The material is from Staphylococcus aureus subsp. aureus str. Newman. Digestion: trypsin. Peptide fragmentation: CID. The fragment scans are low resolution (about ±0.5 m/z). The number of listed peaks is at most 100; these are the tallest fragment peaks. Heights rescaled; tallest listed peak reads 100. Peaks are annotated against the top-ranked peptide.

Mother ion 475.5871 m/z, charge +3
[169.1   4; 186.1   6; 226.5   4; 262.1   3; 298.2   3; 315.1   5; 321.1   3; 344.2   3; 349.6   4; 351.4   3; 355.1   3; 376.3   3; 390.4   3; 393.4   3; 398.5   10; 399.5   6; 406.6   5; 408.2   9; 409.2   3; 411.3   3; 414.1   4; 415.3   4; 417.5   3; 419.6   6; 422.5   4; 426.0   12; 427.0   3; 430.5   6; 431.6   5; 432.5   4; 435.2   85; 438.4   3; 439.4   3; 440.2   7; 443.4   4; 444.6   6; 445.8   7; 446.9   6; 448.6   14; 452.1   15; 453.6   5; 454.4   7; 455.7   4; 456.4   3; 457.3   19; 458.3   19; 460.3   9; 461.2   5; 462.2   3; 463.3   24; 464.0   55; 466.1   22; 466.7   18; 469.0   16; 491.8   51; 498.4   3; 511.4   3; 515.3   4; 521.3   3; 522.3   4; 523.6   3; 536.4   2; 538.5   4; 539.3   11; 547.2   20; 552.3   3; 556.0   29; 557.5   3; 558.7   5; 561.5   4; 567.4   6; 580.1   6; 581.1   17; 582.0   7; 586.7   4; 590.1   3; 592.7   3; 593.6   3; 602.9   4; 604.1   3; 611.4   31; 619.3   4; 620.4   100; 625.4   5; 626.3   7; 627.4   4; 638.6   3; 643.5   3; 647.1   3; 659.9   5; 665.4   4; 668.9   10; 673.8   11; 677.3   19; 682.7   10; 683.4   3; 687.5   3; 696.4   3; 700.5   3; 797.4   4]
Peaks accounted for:
| m/z | ion |
|---|---|
| 435.2 | y8(2+) |
| 491.8 | y9(2+) |
| 556.0 | y10(2+) |
| 620.4 | y11(2+) |
| 677.3 | y12(2+) |
| 452.1 | y12(3+) |
| 186.1 | b2 |
| 315.1 | b3 |
| 611.4 | y11-18(2+) |
| 539.3 | b5-17 |
Possible peptides:
* ANEQLGNHIITSK | 0.99
Chemical formula: C60H101N19O21 | Precursor mass error: -1.7 ppm | Share of listed intensity explained: 38% | Bond coverage: 5 of 12 | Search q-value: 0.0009 | Taxon: Staphylococcus aureus | Precursor neutral mass: 1423.739 Da | Order not fixed by the main ion series: G6-K13